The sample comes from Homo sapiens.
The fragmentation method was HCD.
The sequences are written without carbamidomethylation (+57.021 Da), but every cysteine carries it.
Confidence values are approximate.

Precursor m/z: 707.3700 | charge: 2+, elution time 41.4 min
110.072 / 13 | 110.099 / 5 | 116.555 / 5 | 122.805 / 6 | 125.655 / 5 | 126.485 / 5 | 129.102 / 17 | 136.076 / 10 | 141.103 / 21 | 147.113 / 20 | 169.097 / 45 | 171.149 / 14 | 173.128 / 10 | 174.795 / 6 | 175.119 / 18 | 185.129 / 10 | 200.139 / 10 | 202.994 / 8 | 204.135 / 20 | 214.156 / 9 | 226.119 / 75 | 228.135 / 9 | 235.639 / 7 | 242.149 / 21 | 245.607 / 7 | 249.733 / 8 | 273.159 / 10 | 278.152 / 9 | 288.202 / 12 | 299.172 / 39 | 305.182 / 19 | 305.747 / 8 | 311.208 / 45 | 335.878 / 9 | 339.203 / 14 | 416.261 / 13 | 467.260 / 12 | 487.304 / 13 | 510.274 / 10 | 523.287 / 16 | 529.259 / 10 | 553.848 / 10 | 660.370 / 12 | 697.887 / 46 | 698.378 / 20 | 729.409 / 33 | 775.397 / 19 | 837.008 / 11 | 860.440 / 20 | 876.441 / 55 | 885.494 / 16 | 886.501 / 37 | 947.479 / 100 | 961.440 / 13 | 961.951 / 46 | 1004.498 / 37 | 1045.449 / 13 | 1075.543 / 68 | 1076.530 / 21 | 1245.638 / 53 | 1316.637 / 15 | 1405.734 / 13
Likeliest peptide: PAGLQSMNQALQR (99%)
PTMs: none | Species: Homo sapiens | Order taken from the database: P1-A2, N8-Q9, L11-Q12
Identified fragments: 141.103 (a2) | 169.097 (b2) | 175.119 (y1) | 226.119 (b3) | 242.149 (internal-AGL) | 299.172 (internal-GLQ) | 311.208 (a4) | 339.203 (b4) | 416.261 (y3) | 467.260 (b5) | 487.304 (y4) | 529.259 (y9-H2O++) | 729.409 (y6) | 860.440 (y7) | 947.479 (y8) | 1075.543 (y9) | 1245.638 (y11)